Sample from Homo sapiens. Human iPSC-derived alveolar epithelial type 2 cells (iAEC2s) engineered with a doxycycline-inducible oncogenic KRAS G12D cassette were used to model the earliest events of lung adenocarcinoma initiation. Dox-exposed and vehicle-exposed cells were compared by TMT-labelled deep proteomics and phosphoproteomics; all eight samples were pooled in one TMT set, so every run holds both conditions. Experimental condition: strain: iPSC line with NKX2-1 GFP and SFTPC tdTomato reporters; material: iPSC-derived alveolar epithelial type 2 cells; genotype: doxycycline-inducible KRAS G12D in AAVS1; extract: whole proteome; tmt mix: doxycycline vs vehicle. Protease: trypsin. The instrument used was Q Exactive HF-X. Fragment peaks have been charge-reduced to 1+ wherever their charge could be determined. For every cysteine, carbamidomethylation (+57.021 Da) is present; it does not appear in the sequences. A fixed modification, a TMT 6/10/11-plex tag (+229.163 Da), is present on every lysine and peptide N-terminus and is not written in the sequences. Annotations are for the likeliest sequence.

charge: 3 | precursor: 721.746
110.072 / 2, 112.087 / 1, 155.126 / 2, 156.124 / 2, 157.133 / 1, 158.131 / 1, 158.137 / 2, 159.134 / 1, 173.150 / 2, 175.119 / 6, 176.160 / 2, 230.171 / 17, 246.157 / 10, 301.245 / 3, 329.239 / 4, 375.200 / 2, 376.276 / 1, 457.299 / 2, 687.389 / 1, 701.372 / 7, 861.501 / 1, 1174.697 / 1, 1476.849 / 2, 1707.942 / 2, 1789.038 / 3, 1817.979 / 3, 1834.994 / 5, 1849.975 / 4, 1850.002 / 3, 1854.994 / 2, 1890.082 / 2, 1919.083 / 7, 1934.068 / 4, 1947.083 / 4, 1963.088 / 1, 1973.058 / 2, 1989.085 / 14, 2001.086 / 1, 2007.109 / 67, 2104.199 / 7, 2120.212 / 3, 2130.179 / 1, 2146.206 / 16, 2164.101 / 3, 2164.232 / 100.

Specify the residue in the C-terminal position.
Arginine (R).

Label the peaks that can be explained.
y(1) at 175.119 | y(2) at 246.157 | y(3) at 375.200 | y(5) at 861.501 | y(8) at 1476.849 | y(11) at 1834.994 | b(1) at 329.239 | b(2) at 457.299 | b(4) at 687.389 | b(9) at 1789.038 | y(11)-NH3 at 1817.979 | a(1) at 301.245 | imm. R-NH3 at 112.087 | cleaved tag at 230.171

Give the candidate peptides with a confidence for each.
{"VQTEKEEKEEAR": "99%"}

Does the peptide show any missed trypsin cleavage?
The missed-cleavage count is 2, with no cut after K5 and K8.